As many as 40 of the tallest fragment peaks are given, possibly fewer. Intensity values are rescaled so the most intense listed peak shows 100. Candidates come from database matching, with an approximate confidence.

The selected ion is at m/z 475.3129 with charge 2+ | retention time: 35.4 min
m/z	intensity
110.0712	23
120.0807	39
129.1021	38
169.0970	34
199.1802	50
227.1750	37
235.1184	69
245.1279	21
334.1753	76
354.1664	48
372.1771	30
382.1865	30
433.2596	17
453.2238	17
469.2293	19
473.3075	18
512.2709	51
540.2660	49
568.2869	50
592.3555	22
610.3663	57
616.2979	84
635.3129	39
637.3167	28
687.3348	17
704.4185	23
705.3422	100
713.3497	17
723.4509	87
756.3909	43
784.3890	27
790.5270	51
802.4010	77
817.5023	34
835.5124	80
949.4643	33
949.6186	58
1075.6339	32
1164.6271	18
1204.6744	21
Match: LLIHKNVL (90%)
Modifications: none
Calculated mass: 948.6120 Da
Precursor error: -0.8 ppm
Intensity explained: 20%
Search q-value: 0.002
From protein: E3 ubiquitin-protein ligase DZIP3 (DZIP3, Q86Y13)
Organism: Homo sapiens
Measured neutral mass: 948.611 Da
Labelled peaks: 110.07 is Imm-H, 199.18 is a2, 227.18 is b2, 473.31 is y4, 610.37 is y5, 723.45 is y6, 949.62 is precursor
Probable second peptide in the scan: FPHPHPAF/2 at m/z 475.24, with 245.13 is b2, 334.18 is y3, 382.19 is b3, 568.29 is y5, 616.30 is b5, 705.34 is y6, 713.35 is b6, 784.39 is b7, 802.40 is y7

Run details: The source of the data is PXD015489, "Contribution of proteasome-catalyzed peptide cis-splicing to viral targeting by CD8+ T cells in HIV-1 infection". Source species: Homo sapiens. The sample: strain: C8166; material: T cell line cells; treatment: uninfected; extract: HLA class I-bound peptides (W6/32 immunoprecipitation). Digestion protocol: none (no protease). Run on Orbitrap Fusion Lumos.